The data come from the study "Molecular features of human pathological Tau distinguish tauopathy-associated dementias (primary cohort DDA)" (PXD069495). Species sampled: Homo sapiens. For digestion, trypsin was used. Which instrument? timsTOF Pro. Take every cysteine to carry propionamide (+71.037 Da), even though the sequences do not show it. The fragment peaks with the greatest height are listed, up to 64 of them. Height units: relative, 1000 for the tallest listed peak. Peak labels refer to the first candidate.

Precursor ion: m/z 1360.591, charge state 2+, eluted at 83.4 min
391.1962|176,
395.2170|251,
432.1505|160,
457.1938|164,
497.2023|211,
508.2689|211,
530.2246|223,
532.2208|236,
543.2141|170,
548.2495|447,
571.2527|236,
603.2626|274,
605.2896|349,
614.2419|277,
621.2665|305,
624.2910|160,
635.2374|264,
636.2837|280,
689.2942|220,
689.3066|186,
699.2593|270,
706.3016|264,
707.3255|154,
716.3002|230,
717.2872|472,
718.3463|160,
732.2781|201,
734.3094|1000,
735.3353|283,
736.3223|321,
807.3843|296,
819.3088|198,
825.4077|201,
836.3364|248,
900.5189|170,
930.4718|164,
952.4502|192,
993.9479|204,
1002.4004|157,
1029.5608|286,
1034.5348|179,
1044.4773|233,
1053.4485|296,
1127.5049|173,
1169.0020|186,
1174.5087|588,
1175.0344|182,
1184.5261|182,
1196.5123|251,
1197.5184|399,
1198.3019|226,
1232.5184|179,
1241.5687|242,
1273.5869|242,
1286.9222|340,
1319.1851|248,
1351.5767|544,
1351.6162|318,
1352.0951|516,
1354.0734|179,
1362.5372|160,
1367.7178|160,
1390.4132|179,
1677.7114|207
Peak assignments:
734.3094 b8
1174.5087 y10
1351.5767 parent-H2O(2+)
1352.0951 parent-NH3(2+)
717.2872 b8-NH3
548.2495 b6
605.2896 y5-H2O
807.3843 y7-H2O
735.3353 y13-H2O(2+)
1273.5869 y11
716.3002 b8-H2O
508.2689 y4
1677.7114 b17
993.9479 y18(2+)
825.4077 y7
707.3255 y6-NH3
Putative IDs:
1) GGNVGYGEPSDQ[Deamidated]ADVVMSMTTDDFVK (prob. 30%)
2) GGNVGYGEPSDQADVVMSMTTDDFVK selected as M+1 (prob. 25%)
3) other (prob. 45%)
Either deamidation, or the instrument picked a heavier isotope.